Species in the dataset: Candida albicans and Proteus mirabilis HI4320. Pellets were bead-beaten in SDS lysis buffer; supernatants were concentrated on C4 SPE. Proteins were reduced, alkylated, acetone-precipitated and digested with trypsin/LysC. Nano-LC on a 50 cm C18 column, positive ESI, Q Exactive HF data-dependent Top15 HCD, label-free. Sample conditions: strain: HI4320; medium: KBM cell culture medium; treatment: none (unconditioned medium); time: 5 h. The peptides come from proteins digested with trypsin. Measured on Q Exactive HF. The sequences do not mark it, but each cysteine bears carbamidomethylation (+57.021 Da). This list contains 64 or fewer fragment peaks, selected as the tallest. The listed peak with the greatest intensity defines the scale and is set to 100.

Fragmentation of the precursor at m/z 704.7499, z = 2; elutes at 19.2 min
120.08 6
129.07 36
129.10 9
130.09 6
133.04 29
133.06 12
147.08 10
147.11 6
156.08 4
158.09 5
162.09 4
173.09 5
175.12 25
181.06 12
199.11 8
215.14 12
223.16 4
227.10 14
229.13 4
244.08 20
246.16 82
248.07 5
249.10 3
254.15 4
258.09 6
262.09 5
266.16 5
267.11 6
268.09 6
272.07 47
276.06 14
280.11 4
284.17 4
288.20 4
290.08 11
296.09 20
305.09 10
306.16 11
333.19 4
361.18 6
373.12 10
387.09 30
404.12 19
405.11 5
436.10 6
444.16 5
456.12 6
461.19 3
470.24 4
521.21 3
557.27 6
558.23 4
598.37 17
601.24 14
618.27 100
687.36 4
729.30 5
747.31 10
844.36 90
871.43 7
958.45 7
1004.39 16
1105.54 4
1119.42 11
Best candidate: ECDCPEPCDAR
Probability correct: 0.99
Modified residues: only the fixed ones
Precursor error: -0.1 ppm
Bonds covered: 9 of 10
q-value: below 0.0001
From protein: Exported protein (PMI0359, B4EUU1)
Location: 45-55
Protein's organism: Proteus mirabilis
Measured neutral mass: 1407.485 Da
Order not fixed by the main ion series: E1-C2
Identified fragments: 133.04 = C(cam) immonium; 158.09 = y1-NH3; 175.12 = y1; 199.11 = int PE-CO; 227.10 = int PE; 229.13 = y2-NH3; 246.16 = y2; 248.07 = int CD-CO; 258.09 = int CP; 262.09 = a2; 272.07 = b2-H2O; 276.06 = int CD; 290.08 = b2; 361.18 = y3; 387.09 = b3-H2O; 405.11 = b3; 436.10 = int CDC; 444.16 = int PCDA; 521.21 = y4; 601.24 = y5-NH3; 618.27 = y5; 729.30 = y6-H2O; 747.31 = y6; 844.36 = y7; 1004.39 = y8; 1119.42 = y9